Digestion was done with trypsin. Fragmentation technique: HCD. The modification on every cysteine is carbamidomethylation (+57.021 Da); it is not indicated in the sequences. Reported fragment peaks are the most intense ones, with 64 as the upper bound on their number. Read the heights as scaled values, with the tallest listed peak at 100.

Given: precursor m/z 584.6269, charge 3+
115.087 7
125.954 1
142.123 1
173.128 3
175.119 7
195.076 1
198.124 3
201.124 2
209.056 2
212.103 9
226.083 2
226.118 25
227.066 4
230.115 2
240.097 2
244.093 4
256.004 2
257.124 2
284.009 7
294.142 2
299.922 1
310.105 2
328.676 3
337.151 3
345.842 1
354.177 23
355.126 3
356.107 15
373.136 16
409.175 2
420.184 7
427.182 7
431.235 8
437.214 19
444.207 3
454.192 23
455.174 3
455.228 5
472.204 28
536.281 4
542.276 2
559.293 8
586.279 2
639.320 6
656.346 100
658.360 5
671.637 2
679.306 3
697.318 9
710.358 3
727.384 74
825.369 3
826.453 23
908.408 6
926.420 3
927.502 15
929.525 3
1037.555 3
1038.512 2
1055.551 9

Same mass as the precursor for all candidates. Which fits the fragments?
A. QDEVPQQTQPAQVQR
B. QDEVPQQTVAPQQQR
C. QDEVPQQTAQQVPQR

Option B, QDEVPQQTVAPQQQR. Matched fragment ions of the b and y series: 10 for A, 15 for B and 10 for C.

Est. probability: 99%
Peak assignments: 173.128 is internal TV-CO, 175.119 is y1, 198.124 is internal PQ-CO, 201.124 is internal TV, 212.103 is internal QT-H2O, 226.083 is b2-H2O, 226.118 is internal PQ, 227.066 is b2-NH3, 230.115 is internal QT, 244.093 is b2, 257.124 is internal QQ, 328.676 is y5²⁺, 354.177 is internal PQQ, 355.126 is b3-H2O, 356.107 is b3-NH3, 373.136 is b3, 431.235 is y3, 444.207 is a4, 454.192 is b4-H2O, 455.174 is b4-NH3, 472.204 is b4, 559.293 is y4, 639.320 is y5-NH3, 656.346 is y5, 679.306 is b6-H2O, 697.318 is b6, 710.358 is y6-NH3, 727.384 is y6, 825.369 is b7, 826.453 is y7, 908.408 is b8-H2O, 926.420 is b8, 927.502 is y8, 1037.555 is y9-H2O, 1055.551 is y9